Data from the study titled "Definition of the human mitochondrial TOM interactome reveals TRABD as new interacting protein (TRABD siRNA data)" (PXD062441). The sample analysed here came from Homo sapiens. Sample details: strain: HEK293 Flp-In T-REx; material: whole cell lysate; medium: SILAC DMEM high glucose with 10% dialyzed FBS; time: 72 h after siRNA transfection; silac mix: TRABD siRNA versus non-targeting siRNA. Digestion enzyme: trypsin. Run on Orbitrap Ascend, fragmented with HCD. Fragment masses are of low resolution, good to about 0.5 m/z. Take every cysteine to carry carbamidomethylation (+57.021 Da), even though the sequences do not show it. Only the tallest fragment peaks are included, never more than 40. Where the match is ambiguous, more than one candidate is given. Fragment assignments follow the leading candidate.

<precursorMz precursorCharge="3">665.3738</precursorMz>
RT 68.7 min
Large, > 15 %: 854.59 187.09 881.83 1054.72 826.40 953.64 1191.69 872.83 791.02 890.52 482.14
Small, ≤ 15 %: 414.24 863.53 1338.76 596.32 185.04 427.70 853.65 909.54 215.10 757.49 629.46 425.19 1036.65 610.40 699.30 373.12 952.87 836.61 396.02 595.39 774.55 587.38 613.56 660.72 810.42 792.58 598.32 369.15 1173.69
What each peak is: 185.04 = y1, 369.15 = y3, 610.40 = y5, 757.49 = y6, 854.59 = y7, 427.70 = y7++, 953.64 = y8, 1054.72 = y9, 1191.69 = y10, 596.32 = y10++, 1338.76 = y11, 791.02 = y13++, 826.40 = y14++, 890.52 = y15++, 215.10 = b2, 414.24 = b4, 1036.65 = y9-H2O, 1173.69 = y10-H2O, 587.38 = y10-H2O++, 187.09 = a2
Proposed peptide: TLQALEFHTVPFQLLAR[+10.0083]
Estimated confidence: 0.99
Modifications: a heavy SILAC label on R17; Chemical formula: C87[13C]6H146N20[15N]4O24; Monoisotopic mass: 1993.1025 Da; Precursor error: -1.4 ppm; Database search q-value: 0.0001; Species: Homo sapiens